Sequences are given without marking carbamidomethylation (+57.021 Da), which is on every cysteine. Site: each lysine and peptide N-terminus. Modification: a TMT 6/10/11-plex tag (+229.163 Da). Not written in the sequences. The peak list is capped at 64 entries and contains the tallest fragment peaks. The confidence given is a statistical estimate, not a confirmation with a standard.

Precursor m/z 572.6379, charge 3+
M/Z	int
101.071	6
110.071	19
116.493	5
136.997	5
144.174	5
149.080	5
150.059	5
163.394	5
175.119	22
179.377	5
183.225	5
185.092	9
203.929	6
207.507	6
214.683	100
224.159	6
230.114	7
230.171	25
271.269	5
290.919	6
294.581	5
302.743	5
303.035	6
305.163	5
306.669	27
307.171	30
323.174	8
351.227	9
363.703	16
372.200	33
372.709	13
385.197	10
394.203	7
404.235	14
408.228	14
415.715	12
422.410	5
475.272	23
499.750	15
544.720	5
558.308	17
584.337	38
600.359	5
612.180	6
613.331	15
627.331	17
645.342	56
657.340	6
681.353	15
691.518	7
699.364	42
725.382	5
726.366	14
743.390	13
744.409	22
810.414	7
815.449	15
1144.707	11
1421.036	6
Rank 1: SSPGSVAASPSGGGGRR
Assignment confidence: 0.99
Formula: C66[13C]4H119N24[15N]O25; Calculated mass: 1714.8913 Da; Explained intensity: 33%; Backbone bonds with an ion: 8 of 16; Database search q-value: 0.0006; Protein match: Oxysterol-binding protein-related protein 10 (OSBPL10, Q9BXB5); Organism: Homo sapiens
Assigned peaks: y1 = 175.119, int AAS = 230.114, whole tag = 230.171, y8(2+) = 372.200, b2 = 404.235, y9(2+) = 415.715, b4 = 558.308, b5-18 = 627.331, b5 = 645.342, y8-18 = 725.382, y8-17 = 726.366, y8 = 743.390, b6 = 744.409, b7 = 815.449

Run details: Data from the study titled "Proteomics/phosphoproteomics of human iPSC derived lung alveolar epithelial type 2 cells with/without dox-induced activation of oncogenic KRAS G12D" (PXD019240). Biological source: Homo sapiens. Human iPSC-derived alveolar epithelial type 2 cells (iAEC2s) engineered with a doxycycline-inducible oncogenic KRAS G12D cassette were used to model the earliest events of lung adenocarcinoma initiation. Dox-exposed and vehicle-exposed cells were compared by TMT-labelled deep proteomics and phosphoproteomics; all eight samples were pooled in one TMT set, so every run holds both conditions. Sample details: strain: iPSC line with NKX2-1 GFP and SFTPC tdTomato reporters; material: iPSC-derived alveolar epithelial type 2 cells; genotype: doxycycline-inducible KRAS G12D in AAVS1; extract: whole proteome; tmt mix: doxycycline vs vehicle. For digestion, trypsin was used. The instrument was Q Exactive HF-X. The peak lists were processed by MaxQuant, which moves fragments of known charge to their 1+ m/z.